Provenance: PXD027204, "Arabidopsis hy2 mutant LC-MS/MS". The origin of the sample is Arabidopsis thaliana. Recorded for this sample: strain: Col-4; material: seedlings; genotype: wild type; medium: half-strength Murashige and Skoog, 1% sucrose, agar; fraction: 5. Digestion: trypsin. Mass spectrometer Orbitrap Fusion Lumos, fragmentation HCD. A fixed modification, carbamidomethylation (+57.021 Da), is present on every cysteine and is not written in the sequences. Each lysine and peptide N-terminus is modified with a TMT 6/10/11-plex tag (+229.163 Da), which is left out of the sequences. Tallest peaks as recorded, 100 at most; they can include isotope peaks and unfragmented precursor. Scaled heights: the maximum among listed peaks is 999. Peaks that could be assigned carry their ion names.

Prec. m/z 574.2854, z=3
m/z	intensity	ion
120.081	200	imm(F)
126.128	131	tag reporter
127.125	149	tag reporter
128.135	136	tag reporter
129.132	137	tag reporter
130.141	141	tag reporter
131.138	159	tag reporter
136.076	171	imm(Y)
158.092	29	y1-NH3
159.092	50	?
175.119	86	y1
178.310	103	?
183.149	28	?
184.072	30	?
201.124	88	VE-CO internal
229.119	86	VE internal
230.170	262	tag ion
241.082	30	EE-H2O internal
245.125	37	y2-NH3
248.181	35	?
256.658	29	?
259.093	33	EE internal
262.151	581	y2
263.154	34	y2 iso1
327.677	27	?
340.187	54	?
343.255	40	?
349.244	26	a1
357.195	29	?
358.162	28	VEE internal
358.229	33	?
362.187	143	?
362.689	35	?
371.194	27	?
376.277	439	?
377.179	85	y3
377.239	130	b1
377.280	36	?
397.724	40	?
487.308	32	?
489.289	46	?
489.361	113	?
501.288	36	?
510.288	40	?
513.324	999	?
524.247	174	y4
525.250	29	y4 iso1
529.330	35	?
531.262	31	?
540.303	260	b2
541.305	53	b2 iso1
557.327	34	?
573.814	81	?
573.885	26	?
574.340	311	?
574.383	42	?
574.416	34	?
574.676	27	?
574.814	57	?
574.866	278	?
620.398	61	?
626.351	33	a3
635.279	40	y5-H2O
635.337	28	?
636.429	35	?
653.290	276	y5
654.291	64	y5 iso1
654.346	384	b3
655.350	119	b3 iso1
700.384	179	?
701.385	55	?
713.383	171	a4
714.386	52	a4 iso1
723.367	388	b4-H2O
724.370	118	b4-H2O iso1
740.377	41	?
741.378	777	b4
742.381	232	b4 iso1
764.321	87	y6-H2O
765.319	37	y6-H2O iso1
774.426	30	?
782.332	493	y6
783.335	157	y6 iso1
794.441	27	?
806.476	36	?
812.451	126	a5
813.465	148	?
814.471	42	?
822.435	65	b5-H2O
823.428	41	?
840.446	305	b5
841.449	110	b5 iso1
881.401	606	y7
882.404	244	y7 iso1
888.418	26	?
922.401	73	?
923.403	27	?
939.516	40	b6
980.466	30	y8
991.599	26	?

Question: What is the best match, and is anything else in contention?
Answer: FYNSVVEEFDSR
Match confidence: 0.99

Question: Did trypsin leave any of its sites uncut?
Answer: None.